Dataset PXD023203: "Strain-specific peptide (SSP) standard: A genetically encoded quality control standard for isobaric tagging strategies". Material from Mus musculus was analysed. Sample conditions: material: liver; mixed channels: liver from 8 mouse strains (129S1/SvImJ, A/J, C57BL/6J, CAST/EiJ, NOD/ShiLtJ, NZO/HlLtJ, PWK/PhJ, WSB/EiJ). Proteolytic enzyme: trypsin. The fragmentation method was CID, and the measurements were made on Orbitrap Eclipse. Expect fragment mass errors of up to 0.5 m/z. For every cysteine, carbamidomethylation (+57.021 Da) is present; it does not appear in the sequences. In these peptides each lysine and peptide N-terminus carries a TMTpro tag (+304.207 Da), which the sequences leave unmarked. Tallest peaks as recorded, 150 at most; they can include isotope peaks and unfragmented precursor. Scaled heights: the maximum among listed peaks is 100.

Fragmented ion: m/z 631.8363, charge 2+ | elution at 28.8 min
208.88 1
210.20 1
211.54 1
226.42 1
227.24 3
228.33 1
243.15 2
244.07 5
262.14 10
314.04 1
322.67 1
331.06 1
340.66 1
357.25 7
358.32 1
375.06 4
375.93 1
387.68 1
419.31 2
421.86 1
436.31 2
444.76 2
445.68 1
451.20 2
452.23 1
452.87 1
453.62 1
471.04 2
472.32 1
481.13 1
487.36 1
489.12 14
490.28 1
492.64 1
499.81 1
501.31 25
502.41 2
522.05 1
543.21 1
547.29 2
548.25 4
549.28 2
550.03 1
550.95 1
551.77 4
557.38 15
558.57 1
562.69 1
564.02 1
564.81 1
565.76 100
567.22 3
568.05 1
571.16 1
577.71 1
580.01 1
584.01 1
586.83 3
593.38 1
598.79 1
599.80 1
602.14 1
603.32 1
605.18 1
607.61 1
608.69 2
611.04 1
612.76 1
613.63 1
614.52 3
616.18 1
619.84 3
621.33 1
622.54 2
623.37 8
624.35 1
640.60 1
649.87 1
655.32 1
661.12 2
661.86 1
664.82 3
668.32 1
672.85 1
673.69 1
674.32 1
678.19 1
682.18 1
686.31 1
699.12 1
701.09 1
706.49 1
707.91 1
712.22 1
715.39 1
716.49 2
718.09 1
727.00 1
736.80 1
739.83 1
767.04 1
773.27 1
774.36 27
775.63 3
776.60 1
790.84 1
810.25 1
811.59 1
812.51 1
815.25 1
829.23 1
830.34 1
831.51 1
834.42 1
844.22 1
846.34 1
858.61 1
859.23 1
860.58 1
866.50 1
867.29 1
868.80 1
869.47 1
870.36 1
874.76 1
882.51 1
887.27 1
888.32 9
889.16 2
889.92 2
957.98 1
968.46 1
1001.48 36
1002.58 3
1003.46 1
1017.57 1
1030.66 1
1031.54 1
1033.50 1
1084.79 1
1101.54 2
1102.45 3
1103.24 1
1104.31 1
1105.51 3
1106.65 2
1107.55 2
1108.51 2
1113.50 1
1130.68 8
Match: NQNINLEN
Confidence in the match: 0.99
Modifications: only the fixed ones; Calculated monoisotopic mass: 1261.6587 Da; Precursor mass error: -0.5 ppm; Bonds covered: 5 of 7; Observed mass: 1261.658 Da; Termini: one end was not made by the enzyme
Peak assignments: 244.07 y2-H2O; 262.14 y2; 375.06 y3; 375.93 y3 M+1; 489.12 y4; 490.28 y4 M+1; 547.29 b2; 774.36 b4; 888.32 b5; 889.16 b5 M+1; 1001.48 b6; 1002.58 b6 M+1; 1102.45 a7; 1130.68 b7